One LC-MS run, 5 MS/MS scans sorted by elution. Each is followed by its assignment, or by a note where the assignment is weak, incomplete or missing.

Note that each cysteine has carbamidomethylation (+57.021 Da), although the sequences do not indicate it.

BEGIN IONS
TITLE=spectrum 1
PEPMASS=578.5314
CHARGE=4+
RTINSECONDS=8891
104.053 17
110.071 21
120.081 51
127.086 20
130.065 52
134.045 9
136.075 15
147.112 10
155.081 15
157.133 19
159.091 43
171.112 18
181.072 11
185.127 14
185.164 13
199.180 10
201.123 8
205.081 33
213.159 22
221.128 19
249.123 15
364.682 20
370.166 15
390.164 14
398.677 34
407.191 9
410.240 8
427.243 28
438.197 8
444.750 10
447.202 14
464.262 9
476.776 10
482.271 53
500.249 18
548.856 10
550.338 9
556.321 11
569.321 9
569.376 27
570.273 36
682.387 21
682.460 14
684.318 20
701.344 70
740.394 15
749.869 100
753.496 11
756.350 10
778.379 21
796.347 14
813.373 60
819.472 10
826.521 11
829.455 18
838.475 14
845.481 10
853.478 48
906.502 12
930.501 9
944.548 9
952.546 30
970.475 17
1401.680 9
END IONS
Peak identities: 147.112 (y1+ +K), 482.271 (y4+ +PTH), 682.387 (y6+ +SI), 829.455 (y7+ +F), 930.501 (y8+ +T), 1401.680 (y13+), 701.344 (y13++), 749.869 (y14++ +P), 500.249 (y14+++), 778.379 (y15++ +G), 570.273 (b6+), 756.350 (b7+ +W), 813.373 (b8+ +G), 407.191 (b8++), 464.262 (y4-H2O+), 370.166 (b7-NH3++), 796.347 (b8-NH3+), 398.677 (b8-NH3++), 447.202 (b9-NH3++), 127.086 (internal-GP-CO), 155.081 (internal-GP), 201.123 (internal-SI), 221.128 (internal-TF-CO), 249.123 (internal-TF), 438.197 (internal-PPGGE), 104.053 (imm(M)), 110.071 (imm(H)), 120.081 (imm(F)), 159.091 (imm(W))
Match: GRGQGNWGPPGGEMTFSIPTHK, 90%

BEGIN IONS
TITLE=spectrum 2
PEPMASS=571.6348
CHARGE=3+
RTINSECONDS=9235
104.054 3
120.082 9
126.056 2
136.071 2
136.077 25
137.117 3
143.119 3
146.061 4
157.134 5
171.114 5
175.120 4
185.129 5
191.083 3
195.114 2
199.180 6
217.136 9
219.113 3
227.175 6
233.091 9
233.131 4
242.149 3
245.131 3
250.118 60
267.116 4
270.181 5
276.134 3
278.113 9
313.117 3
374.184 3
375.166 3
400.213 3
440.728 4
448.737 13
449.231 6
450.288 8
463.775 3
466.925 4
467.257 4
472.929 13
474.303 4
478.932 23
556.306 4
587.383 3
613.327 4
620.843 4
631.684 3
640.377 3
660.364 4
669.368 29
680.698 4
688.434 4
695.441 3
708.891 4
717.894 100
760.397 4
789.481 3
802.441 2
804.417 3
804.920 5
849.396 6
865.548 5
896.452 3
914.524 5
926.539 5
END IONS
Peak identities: 175.120 (y1+ +R), 474.303 (y4+ +SVL), 587.383 (y5+ +L), 688.434 (y6+ +T), 789.481 (y7+ +T), 926.539 (y8+ +H), 463.775 (y8++), 620.843 (y10++ +WQ), 669.368 (y11++ +P), 717.894 (y12++ +P), 478.932 (y12+++), 278.113 (b2+ +NY), 375.166 (b3+ +P), 660.364 (y11-H2O++), 708.891 (y12-H2O++), 250.118 (a2+), 195.114 (internal-PP), 136.077 (imm(Y))
Match: NYPPWQHTTLSVLR with an M+1 precursor, 90%

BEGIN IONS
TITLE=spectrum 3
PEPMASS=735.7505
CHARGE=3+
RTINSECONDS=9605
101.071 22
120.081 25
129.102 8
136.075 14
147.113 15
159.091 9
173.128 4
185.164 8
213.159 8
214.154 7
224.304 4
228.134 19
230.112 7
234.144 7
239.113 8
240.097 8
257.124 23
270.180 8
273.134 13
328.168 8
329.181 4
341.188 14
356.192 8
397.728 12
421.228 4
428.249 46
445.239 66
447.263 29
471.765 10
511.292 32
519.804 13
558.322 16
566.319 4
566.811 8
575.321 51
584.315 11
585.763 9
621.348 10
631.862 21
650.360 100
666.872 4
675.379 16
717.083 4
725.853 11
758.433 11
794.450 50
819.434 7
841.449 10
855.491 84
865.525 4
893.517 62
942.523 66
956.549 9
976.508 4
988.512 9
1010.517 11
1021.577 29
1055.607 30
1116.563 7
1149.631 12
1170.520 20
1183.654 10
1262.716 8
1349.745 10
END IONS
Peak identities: 147.113 (y1+ +K), 234.144 (y2+ +S), 445.239 (y4+ +PN), 558.322 (y5+ +L), 758.433 (y7+ +SL), 855.491 (y8+ +P), 428.249 (y8++), 942.523 (y9+ +S), 471.765 (y9++), 1055.607 (y10+ +L), 1183.654 (y11+ +Q), 584.315 (b6+), 341.188 (b7++ +P), 794.450 (b8+ +L), 397.728 (b8++), 893.517 (b9+ +V), 447.263 (b9++), 1021.577 (b10+ +Q), 511.292 (b10++), 1149.631 (b11+ +Q), 575.321 (b11++), 1262.716 (b12+ +L), 631.862 (b12++), 1349.745 (b13+ +S), 675.379 (b13++), 129.102 (y1-H2O+), 566.319 (b11-H2O++), 566.811 (b11-NH3++), 666.872 (b13-NH3++), 865.525 (a9+), 185.164 (internal-LV-CO), 213.159 (internal-LV), 228.134 (internal-VQ), 257.124 (internal-QQ), 329.181 (internal-QLS), 356.192 (internal-VQQ), 101.071 (imm(Q))
Match: TASRPAPLVQQLSPSLLPNSK with an M+1 precursor, 90%

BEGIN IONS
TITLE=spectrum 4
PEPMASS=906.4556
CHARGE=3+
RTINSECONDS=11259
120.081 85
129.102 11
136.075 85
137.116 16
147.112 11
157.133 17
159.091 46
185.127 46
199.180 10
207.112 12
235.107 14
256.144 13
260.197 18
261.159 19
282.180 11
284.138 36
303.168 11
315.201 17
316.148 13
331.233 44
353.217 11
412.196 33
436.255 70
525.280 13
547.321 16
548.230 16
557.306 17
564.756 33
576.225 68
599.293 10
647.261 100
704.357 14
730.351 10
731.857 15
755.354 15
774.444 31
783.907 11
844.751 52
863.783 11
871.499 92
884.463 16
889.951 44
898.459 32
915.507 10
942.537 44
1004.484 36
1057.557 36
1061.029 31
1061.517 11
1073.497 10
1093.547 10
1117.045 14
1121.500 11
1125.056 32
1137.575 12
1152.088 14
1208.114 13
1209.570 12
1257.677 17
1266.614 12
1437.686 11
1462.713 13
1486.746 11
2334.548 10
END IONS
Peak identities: 147.112 (y1+ +K), 315.201 (y3+ +PA), 774.444 (y7+), 871.499 (y8+ +P), 436.255 (y8++), 942.537 (y9+ +A), 1057.557 (y10+ +D), 1257.677 (y12+ +SI), 889.951 (y16++), 1004.484 (y18++ +ND), 1061.029 (y19++ +L), 1125.056 (y20++ +Q), 1266.614 (y22++ +PW), 844.751 (y22+++), 185.127 (b2+ +AL), 282.180 (b3+ +P), 129.102 (y1-H2O+), 1209.570 (y21-NH3++), 157.133 (a2+), 207.112 (internal-FS-CO), 235.107 (internal-FS), 256.144 (internal-PW-CO), 284.138 (internal-PW), 316.148 (internal-SID), 412.196 (internal-PWQ), 525.280 (internal-LPWQ), 557.306 (internal-PPSFK), 120.081 (imm(F)), 136.075 (imm(Y)), 159.091 (imm(W))
Match: ALPWQLNDPNYFSIDAPPSFKPAK with an M+1 precursor, 60%; or ALPWQ[Deamidated]LNDPNYFSIDAPPSFKPAK, 30%
Deamidation and a 13C precursor both add about 1 Da.

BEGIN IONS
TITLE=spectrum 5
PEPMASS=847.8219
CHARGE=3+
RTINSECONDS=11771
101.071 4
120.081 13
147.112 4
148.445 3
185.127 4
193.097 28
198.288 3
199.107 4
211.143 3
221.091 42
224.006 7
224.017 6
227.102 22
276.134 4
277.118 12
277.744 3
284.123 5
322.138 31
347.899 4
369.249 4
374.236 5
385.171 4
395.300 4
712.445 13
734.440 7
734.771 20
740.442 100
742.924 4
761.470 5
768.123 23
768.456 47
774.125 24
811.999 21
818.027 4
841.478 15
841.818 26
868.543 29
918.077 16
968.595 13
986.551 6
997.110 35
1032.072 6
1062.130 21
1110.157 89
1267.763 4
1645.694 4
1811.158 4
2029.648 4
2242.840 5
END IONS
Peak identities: 147.112 (y1+ +K), 374.236 (y3+ +NI), 761.470 (y13++), 811.999 (y14++ +T), 868.543 (y15++ +L), 918.077 (y16++ +V), 968.595 (y17++ +T), 997.110 (y18++ +G), 1110.157 (y20++ +PE), 740.442 (y20+++), 774.125 (y21+++ +T), 221.091 (b2+ +GY), 322.138 (b3+ +T), 193.097 (a2+), 841.478 (parent-H2O+++), 199.107 (internal-TP), 211.143 (internal-PL), 227.102 (internal-PE), 284.123 (internal-PEG), 385.171 (internal-TPEG), 841.818 (parent-H2O+++ isotope)
Match: GYTPEGTVLTVRPPLLPYIVNIK with an M+1 precursor, 90%

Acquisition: Sample from Homo sapiens. Proteolytic enzyme: trypsin. The fragmentation method was HCD.